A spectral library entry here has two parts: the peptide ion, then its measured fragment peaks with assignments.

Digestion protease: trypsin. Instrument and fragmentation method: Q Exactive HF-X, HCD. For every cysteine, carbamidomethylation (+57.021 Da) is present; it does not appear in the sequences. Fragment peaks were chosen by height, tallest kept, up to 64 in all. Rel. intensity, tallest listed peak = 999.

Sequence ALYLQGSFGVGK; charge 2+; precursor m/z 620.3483
101.07	74	immonium Q
102.06	33	?
104.05	25	?
110.07	98	?
120.08	213	immonium F
129.10	156	y1-H2O
130.09	60	y1-NH3
136.08	999	immonium Y
143.12	31	?
147.11	117	y1
157.14	469	a2
159.09	31	?
175.12	38	?
185.13	343	b2
185.17	37	?
186.13	29	y2-H2O
187.11	30	y2-NH3
187.15	44	?
201.13	51	?
204.14	221	y2
212.11	32	?
219.12	32	?
228.14	25	?
229.12	46	?
233.17	54	?
240.14	27	?
242.15	44	LQ internal
244.17	45	?
249.16	342	LY-CO internal
261.16	27	?
277.16	137	LY internal
284.18	27	?
300.93	34	?
303.17	94	?
303.21	40	y3
332.20	26	?
348.20	316	b3
349.15	34	GSFG internal
360.23	113	y4
376.19	27	?
381.21	45	y8-H2O++
390.21	31	y8++
405.22	33	YLQ internal
420.23	25	?
428.29	32	?
442.16	28	?
460.19	52	?
461.28	32	b4
507.30	76	y5
559.26	27	?
594.33	55	y6
651.35	407	y7
708.85	42	?
761.40	75	y8-H2O
762.39	262	y8-NH3
765.39	45	?
779.42	258	y8
838.93	31	?
892.50	227	y9
946.44	114	?
1026.57	27	?
1027.56	25	?
1055.56	146	y10
1141.60	30	?
Conf.: near certain

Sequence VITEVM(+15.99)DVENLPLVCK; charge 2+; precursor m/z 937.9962
110.07	94	?
129.10	154	y1-H2O
130.09	78	y1-NH3
136.08	138	?
147.12	140	y1
175.12	121	?
185.17	316	a2
201.13	139	EV-CO internal
213.16	334	b2
217.14	170	?
229.12	157	EV internal
231.10	185	TE internal
277.16	115	?
296.20	97	b3-H2O
307.15	708	y2
314.21	112	b3
330.17	195	TEV internal
358.17	212	?
362.14	79	VM(+15.99)D internal
406.22	268	y3
425.25	148	b4-H2O
443.26	250	b4
519.26	160	?
542.33	97	b5
616.36	999	y5
637.22	240	?
643.32	148	?
671.33	246	?
671.89	170	?
727.41	81	?
729.44	115	y6
736.45	132	?
750.30	164	?
784.41	263	?
800.44	88	?
804.39	87	b7
843.49	136	y7
851.47	118	?
866.44	79	?
881.97	85	?
903.46	82	b8
929.51	122	?
964.55	139	?
972.53	340	y8
997.52	100	?
1003.52	90	?
1035.60	88	?
1068.56	139	?
1071.60	148	y9
1092.62	725	?
1093.61	100	?
1103.56	152	?
1104.57	174	?
1186.62	251	y10
1205.71	365	?
1217.64	91	?
1218.66	102	?
1259.63	108	b11
1269.67	114	y11-CH4SO
1333.66	276	y11
1342.77	168	?
1416.74	91	?
1417.74	105	?
1432.73	104	y12
Conf.: near certain

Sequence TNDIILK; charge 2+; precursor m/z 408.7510
113.04	89	?
119.08	42	?
120.08	76	?
129.07	228	?
129.10	491	y1-H2O
130.09	451	y1-NH3
136.08	179	?
147.11	991	y1
171.08	110	?
171.11	47	?
172.07	42	?
173.13	822	?
181.06	67	?
188.11	69	a2
198.09	63	b2-H2O
199.07	107	b2-NH3
199.18	999	?
201.13	363	?
204.14	171	?
216.10	236	b2
227.18	197	?
228.18	43	?
229.12	260	?
230.08	73	?
242.19	100	y2-H2O
245.08	276	?
246.18	325	?
260.20	721	y2
300.95	42	?
313.12	53	b3-H2O
314.10	73	b3-NH3
317.22	50	?
326.14	42	?
331.13	220	b3
342.21	284	?
343.17	229	NDI internal
344.15	348	?
345.25	105	?
357.71	200	?
358.16	87	?
373.29	431	y3
374.24	121	?
381.18	161	?
399.19	261	?
416.22	45	a4
427.19	131	b4-NH3
439.22	76	?
443.22	53	?
444.22	96	b4
455.22	46	?
456.25	94	NDII internal
457.24	86	?
474.30	99	?
486.37	192	y4
502.33	41	?
537.31	535	?
540.27	50	b5-NH3
588.35	90	?
589.33	828	?
601.40	466	y5
617.36	56	?
698.42	232	y6-NH3
702.41	354	?
715.44	416	y6
Conf.: near certain